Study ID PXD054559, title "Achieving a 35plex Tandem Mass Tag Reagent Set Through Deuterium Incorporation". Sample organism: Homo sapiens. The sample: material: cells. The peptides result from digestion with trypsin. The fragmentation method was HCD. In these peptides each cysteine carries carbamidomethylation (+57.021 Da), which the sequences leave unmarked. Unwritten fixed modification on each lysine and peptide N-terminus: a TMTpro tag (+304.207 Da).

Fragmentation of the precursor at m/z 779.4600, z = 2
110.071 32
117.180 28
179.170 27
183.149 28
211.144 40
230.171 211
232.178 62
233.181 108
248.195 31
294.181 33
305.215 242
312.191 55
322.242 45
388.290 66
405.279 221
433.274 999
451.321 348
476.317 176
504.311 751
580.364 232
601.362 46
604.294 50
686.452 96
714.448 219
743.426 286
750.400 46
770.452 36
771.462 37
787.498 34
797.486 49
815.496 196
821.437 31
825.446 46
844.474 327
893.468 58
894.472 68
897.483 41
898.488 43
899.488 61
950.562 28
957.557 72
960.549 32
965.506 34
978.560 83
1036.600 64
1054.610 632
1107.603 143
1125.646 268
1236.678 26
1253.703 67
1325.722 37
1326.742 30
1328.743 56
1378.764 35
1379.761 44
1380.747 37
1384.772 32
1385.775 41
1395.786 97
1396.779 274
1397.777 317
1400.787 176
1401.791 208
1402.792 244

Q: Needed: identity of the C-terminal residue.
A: K, that is, lysine.

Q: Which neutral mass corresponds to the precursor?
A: The calculation (m/z − 1.00728) × 2 returns 1556.905 Da.

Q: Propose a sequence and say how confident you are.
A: QAPLTYEK [confident, 99%]

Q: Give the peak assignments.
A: 451.321: y(1)+, 580.364: y(2)+, 743.426: y(3)+, 844.474: y(4)+, 957.557: y(5)+, 1054.610: y(6)+, 1125.646: y(7)+, 433.274: b(1)+, 504.311: b(2)+, 601.362: b(3)+, 714.448: b(4)+, 815.496: b(5)+, 978.560: b(6)+, 1107.603: b(7)+, 1036.600: y(6)-H2O+, 797.486: b(5)-H2O+, 960.549: b(6)-H2O+, 405.279: a(1)+, 476.317: a(2)+, 686.452: a(4)+, 787.498: a(5)+, 950.562: a(6)+, 770.452: prec-H2O++, 183.149: internal PL-CO, 211.144: internal PL, 294.181: internal PLT-H2O, 312.191: internal PLT, 604.294: internal PLTYE, 305.215: whole tag